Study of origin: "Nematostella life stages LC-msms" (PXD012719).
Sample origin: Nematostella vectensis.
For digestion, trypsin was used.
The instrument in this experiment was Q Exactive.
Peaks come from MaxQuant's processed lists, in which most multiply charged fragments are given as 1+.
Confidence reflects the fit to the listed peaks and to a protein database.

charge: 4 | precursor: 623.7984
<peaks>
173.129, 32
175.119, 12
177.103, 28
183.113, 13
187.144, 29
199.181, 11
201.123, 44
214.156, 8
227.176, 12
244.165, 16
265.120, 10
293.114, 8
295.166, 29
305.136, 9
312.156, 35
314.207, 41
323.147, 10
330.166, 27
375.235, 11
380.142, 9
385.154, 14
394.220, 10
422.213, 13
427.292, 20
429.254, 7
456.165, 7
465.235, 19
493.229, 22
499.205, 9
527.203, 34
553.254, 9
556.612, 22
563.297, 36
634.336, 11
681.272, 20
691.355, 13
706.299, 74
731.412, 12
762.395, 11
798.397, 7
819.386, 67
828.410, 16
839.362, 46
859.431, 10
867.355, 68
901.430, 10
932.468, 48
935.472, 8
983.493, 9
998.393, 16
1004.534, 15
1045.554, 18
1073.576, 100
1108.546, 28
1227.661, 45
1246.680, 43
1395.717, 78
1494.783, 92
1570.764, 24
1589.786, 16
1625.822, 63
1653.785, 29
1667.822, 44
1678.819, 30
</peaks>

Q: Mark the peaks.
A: 175.119: y1, 323.147: internal GAH[+57.0215], 375.235: y3, 422.213: internal VGAH[+57.0215], 456.165: b4, 499.205: a5, 527.203: b5, 563.297: y5, 634.336: y11(2+), 681.272: b7, 691.355: y6, 762.395: y7, 839.362: a8, 867.355: b8, 983.493: y18(2+), 998.393: b9, 1073.576: y10, 1395.717: y13, 1494.783: y14, 1625.822: y15

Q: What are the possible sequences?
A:
#1 C[+57.0215]GTHAPGWMVGAH[+57.0215]PTLAQGMVTR, 90%

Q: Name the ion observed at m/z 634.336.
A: The peak at m/z 634.336 is assigned to y11(2+), which represents the last 11 residues (HPTLAQGMVTR), charge 2+.

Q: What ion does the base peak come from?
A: The ion observed at m/z 1073.576 is y10. It represents the last 10 residues (PTLAQGMVTR), charge 1+.